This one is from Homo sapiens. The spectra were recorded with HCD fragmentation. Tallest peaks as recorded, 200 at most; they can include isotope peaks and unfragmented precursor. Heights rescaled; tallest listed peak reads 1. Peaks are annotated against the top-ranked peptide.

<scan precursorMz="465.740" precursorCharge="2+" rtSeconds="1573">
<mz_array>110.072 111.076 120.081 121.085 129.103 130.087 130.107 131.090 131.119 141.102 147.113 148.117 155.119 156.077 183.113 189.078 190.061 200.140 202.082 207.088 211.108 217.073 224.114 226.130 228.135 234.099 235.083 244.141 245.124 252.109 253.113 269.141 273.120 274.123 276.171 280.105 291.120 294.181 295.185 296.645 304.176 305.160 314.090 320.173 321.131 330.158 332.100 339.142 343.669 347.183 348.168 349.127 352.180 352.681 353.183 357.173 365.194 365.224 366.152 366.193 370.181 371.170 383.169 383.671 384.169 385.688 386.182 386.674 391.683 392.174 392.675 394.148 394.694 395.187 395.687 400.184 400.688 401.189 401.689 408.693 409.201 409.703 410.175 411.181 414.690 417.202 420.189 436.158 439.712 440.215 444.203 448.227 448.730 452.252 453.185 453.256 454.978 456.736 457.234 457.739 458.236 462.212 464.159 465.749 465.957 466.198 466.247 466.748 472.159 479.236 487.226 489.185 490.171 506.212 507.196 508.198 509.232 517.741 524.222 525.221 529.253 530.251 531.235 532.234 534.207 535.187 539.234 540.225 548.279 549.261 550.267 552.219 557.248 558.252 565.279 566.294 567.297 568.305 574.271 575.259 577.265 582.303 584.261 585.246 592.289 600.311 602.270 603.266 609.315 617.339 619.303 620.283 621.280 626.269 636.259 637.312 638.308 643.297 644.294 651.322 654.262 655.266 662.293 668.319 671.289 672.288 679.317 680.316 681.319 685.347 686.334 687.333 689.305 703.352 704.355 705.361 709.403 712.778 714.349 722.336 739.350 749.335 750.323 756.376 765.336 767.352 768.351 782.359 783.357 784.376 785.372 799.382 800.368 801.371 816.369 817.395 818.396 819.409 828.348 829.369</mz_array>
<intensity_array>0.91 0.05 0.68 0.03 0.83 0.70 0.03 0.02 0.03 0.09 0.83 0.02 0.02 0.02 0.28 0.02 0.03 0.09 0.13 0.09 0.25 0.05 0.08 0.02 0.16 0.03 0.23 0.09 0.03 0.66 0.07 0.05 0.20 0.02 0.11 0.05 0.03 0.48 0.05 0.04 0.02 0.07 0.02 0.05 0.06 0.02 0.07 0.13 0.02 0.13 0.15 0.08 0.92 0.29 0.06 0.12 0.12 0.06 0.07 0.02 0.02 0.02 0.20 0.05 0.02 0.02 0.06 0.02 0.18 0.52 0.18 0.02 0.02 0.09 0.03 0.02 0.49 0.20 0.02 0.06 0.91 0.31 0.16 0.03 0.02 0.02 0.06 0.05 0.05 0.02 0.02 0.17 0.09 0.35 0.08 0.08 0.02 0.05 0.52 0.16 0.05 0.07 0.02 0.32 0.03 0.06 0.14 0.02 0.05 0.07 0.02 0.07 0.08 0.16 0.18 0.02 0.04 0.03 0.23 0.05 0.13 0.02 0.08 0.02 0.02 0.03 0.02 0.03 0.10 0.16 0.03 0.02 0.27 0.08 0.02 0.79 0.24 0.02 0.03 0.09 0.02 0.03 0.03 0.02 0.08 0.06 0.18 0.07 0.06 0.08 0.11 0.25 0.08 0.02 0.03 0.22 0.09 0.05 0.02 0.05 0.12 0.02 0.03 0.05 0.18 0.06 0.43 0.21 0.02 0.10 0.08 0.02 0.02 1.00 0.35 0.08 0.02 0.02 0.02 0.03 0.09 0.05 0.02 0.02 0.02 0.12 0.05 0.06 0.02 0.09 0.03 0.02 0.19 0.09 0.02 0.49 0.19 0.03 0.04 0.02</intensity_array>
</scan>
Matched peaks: 147.113 y1 +K | 294.181 y2 +F | 452.252 y4 +SA | 566.294 y5 +N | 703.352 y6 +H | 352.180 y6^2+ | 817.395 y7 +N | 409.201 y7^2+ | 228.135 b2 +IN | 365.194 b3 +H | 479.236 b4 +N | 637.312 b6 +SA | 784.376 b7 +F | 129.103 y1-18 | 130.087 y1-17 | 276.171 y2-18 | 548.279 y5-18 | 549.261 y5-17 | 685.347 y6-18 | 343.669 y6-17^2+ | 799.382 y7-18 | 800.368 y7-17 | 400.688 y7-17^2+ | 211.108 b2-17 | 347.183 b3-18 | 348.168 b3-17 | 462.212 b4-17 | 620.283 b6-17 | 767.352 b7-17 | 200.140 a2 | 609.315 a6 | 756.376 a7 | 456.736 precursor-18^2+ | 457.234 precursor-17^2+ | 202.082 int. NS | 224.114 int. NH-28 | 252.109 int. NH | 273.120 int. NSA | 321.131 int. HNS-18 | 339.142 int. HNS | 366.152 int. NHN | 420.189 int. NSAF | 453.185 int. NHNS | 110.072 immonium H | 120.081 immonium F | 111.076 immonium H iso1 | 121.085 immonium F iso1 | 130.107 y1-18 iso1 | 131.090 y1-17 iso1 | 148.117 y1 iso1 | 253.113 int. NH iso1 | 274.123 int. NSA iso1 | 295.185 y2 iso1 | 352.681 y6^2+ iso1 | 353.183 y6^2+ iso2 | 401.189 y7-17^2+ iso1 | 401.689 y7-17^2+ iso2 | 409.703 y7^2+ iso1 | 453.256 y4 iso1 | 457.739 precursor-17^2+ iso1 | 550.267 y5-17 iso1 | 567.297 y5 iso1 | 568.305 y5 iso2 | 704.355 y6 iso1 | 705.361 y6 iso2 | 768.351 b7-17 iso1 | 785.372 b7 iso1 | 801.371 y7-17 iso1 | 818.396 y7 iso1
Proposed sequence: INHNSAFK (90%)
Elemental formula: C41H63N13O12
Bonds covered: 6 of 7
Protein match: Complement component C6 (C6, P13671)
Order not shown by the fragments: S5-A6